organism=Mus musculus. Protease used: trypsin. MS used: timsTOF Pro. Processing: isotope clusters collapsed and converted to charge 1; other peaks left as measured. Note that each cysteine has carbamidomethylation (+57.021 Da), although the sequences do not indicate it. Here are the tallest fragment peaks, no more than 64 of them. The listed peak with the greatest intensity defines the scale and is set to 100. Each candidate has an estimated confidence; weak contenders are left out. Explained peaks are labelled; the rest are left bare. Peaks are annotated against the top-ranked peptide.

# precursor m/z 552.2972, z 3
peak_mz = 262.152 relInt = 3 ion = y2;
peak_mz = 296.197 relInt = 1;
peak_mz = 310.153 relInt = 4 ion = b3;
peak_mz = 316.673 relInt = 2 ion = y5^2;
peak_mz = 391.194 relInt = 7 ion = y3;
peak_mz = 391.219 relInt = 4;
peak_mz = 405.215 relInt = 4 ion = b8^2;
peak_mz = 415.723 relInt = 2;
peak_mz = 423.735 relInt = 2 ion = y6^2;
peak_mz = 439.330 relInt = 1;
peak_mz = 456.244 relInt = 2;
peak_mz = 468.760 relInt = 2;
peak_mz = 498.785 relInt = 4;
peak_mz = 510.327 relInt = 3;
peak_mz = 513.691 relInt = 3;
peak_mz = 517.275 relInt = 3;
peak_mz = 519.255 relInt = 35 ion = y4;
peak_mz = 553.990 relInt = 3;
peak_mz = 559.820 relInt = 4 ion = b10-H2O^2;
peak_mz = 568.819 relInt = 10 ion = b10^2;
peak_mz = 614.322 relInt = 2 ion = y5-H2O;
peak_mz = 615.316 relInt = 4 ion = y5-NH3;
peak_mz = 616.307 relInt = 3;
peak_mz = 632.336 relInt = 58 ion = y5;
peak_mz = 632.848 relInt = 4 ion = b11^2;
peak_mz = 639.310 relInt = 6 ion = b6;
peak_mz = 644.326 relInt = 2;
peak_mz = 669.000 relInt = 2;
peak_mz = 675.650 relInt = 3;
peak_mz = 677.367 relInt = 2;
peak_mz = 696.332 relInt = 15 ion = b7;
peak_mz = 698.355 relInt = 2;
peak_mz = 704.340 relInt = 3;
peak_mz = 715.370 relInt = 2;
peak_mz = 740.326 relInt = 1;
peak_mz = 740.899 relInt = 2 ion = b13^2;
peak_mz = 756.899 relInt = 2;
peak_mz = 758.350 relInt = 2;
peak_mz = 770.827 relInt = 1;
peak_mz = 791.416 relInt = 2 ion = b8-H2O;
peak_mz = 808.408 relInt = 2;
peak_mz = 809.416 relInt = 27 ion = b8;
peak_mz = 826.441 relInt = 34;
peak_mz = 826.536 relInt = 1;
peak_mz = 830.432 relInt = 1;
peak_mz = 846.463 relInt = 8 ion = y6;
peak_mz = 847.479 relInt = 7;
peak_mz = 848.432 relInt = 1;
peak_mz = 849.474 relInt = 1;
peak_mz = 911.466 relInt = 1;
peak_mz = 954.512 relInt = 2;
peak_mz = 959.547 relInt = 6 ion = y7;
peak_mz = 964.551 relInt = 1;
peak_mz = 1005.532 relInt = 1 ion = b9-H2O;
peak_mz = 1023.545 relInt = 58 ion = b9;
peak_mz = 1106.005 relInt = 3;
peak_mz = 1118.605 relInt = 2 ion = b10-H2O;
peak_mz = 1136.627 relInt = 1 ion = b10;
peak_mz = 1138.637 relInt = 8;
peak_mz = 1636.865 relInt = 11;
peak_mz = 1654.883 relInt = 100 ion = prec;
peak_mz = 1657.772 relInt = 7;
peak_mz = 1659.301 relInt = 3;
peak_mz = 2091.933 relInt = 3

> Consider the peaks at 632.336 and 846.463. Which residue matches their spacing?
Gap: 214.127 | Match: lysine (K) with hydroxyisobutyrylation | Residue mass: 214.132

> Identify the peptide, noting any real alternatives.
ATHLESGLK[hydroxyisobutyryl]LQESR (0.90)